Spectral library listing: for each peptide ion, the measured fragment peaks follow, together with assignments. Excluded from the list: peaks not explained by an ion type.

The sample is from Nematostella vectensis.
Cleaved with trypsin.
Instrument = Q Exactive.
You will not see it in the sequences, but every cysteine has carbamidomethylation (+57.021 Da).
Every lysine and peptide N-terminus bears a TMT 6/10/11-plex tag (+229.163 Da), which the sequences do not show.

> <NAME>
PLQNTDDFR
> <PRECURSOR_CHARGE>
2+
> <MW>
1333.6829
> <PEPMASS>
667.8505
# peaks
[112.087, 2] <imm(R-NH3)>|[120.081, 11] <imm(F)>|[157.108, 1] <y1-H2O>|[158.092, 6] <y1-NH3>|[175.119, 17] <y1>|[230.170, 31] <tag ion>|[305.160, 8] <y2-NH3>|[322.186, 100] <y2>
[327.222, 1] <b1>|[412.311, 5] <a2>|[420.187, 1] <y3-NH3>|[437.213, 12] <y3>|[440.306, 10] <b2>|[540.370, 2] <a3>|[568.364, 9] <b3>|[653.286, 1] <y5>
[654.412, 1] <a4>|[682.407, 5] <b4>|[755.459, 1] <a5>|[767.329, 2] <y6>|[783.455, 2] <b5>|[895.389, 2] <y7>|[898.481, 10] <b6>|[995.499, 1] <b7-H2O>
[996.483, 3] <b7-NH3>|[1008.474, 2] <y8>|[1013.508, 35] <b7>
//
Chance of being right: 0.99

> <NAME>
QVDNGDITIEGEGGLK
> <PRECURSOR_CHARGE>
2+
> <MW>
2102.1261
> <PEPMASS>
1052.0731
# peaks
[101.071, 4] <imm(Q)>|[230.169, 100] <tag ion>|[330.233, 27] <a1>|[358.227, 69] <b1>|[376.274, 51] <y1>|[429.301, 13] <a2>|[457.296, 30] <b2>|[489.358, 10] <y2>
[546.380, 14] <y3>|[572.322, 72] <b3>|[603.401, 52] <y4>|[686.365, 17] <b4>|[732.447, 9] <y5>|[743.386, 5] <b5>|[789.464, 50] <y6>|[841.385, 8] <b6-NH3>
[858.412, 68] <b6>|[900.494, 7] <y7-H2O>|[918.506, 40] <y7>|[971.493, 17] <b7>|[1031.590, 19] <y8>|[1054.533, 8] <b8-H2O>|[1072.546, 21] <b8>|[1132.639, 30] <y9>
[1167.616, 5] <b9-H2O>|[1168.598, 5] <b9-NH3>|[1185.631, 13] <b9>|[1227.715, 3] <y10-H2O>|[1245.722, 34] <y10>|[1314.667, 20] <b10>|[1360.750, 5] <y11>|[1371.685, 5] <b11>
[1417.772, 12] <y12>|[1483.707, 3] <b12-NH3>|[1500.724, 10] <b12>|[1514.784, 4] <y13-NH3>|[1531.813, 26] <y13>|[1596.774, 3] <b14-H2O>|[1614.772, 4] <b14>|[1646.837, 13] <y14>
[1727.870, 4] <b15>|[1745.895, 13] <y15>
//
Chance of being right: 0.99